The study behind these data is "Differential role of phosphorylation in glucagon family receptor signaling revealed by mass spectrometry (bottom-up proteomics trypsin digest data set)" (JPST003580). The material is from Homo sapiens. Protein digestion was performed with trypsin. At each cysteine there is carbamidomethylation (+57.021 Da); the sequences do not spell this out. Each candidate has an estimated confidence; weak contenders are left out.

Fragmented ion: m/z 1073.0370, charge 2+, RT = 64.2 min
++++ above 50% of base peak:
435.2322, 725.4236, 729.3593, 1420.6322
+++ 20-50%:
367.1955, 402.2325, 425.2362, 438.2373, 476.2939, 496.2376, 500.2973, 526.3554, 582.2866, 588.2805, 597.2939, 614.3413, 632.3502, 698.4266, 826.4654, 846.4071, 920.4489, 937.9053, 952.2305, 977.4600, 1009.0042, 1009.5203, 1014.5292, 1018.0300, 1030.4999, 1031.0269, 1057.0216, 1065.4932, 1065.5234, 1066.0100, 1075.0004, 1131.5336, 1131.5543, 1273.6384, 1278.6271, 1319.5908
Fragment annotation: none made
Rank 1: none found